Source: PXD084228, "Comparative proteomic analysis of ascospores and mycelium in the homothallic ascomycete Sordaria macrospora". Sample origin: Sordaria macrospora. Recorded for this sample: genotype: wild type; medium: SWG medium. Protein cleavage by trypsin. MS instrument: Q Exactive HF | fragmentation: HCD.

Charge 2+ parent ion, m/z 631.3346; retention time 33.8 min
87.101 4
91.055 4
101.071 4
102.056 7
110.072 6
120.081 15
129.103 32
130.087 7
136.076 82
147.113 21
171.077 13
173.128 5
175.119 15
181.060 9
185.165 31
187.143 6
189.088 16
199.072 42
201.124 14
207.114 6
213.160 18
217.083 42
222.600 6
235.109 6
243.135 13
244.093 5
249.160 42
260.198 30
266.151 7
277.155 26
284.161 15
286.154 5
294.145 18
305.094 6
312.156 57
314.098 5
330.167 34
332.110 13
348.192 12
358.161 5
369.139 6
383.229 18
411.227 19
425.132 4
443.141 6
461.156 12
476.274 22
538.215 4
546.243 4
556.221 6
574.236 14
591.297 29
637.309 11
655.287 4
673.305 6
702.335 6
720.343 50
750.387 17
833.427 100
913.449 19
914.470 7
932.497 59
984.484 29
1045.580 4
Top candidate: ESIVLEDSEIK, high
PTMs: none
Formula: C54H92N12O22
Mass error: +7.7 ppm
Bond coverage: 8 of 10
Protein: Mannose-1-phosphate guanyltransferase (SMACR_06963, A0A8S8ZJ48)
Position in protein: 358-368
Measured neutral mass: 1260.655 Da
Residues the ladder does not order: E1-S2, S8-E9
Fragment ions: 102.06 a1, 129.10 y1-H2O, 130.09 y1-NH3, 147.11 y1, 173.13 SI-CO internal, 185.17 IV-CO internal, 189.09 a2, 199.07 b2-H2O, 201.12 SI internal, 213.16 IV internal, 217.08 b2, 243.14 LE internal, 260.20 y2, 312.16 b3-H2O, 314.10 EDS-H2O internal, 330.17 b3, 332.11 EDS internal, 358.16 LED internal, 411.23 b4-H2O, 461.16 EDSE internal, 476.27 y4, 591.30 y5, 702.34 y6-H2O, 720.34 y6, 833.43 y7, 932.50 y8, 1045.58 y9
Probable second peptide in the scan: LYAYINYANR (2+, m/z 630.83): 175.12 y1, 277.16 b2, 348.19 b3, 637.31 y5, 750.39 y6, 913.45 y7